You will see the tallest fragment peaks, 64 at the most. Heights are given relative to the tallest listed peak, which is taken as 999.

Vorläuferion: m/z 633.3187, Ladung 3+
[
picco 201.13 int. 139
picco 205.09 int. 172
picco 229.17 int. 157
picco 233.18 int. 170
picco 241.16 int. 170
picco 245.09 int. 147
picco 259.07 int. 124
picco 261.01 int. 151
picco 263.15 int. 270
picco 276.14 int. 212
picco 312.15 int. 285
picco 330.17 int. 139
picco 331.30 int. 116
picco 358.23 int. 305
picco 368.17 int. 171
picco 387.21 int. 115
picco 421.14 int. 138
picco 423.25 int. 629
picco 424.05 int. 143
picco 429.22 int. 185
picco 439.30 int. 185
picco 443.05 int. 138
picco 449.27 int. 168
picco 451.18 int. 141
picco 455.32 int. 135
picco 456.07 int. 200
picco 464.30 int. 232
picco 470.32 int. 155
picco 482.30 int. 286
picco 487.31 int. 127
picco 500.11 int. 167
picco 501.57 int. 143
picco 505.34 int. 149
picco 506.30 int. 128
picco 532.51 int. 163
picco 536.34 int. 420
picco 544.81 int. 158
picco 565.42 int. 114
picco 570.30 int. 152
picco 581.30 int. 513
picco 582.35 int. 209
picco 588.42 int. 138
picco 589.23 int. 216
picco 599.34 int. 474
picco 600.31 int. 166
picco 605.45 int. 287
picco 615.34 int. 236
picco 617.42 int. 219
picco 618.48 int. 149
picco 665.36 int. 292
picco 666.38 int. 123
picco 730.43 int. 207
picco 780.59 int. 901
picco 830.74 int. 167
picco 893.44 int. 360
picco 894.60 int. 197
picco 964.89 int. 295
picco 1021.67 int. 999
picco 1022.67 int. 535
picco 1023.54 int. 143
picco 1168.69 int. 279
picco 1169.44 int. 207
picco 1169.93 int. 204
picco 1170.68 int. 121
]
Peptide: EEASTVIFGALDELFEK (99%)
Monoisotopic mass: 1896.9357 Da
Cleavages seen: 10 of 16
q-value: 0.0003
Annotated peaks: [(276.14, "y2"), (423.25, "y3"), (536.34, "y4"), (665.36, "y5"), (780.59, "y6"), (893.44, "y7"), (1021.67, "y9"), (1168.69, "y10"), (259.07, "b2"), (330.17, "b3"), (730.43, "b7"), (439.30, "b8^2"), (241.16, "b2-18"), (312.15, "b3-18"), (599.34, "b6-18"), (617.42, "b6 or b12^2"), (424.05, "y3 13C"), (600.31, "b6-18 13C"), (666.38, "y5 13C"), (894.60, "y7 13C"), (1022.67, "y9 13C")]

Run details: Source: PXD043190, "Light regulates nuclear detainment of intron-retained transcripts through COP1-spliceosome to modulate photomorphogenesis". Source species: Arabidopsis thaliana. Sample details: genotype: DCS4 overexpression (Flag tag); treatment: immunoprecipitation bait DCS4 (Flag tag). Digestion of the proteins employed trypsin. Instrument used: Orbitrap Fusion. Fragmentation used: HCD. Expect fragment mass errors of up to 0.5 m/z.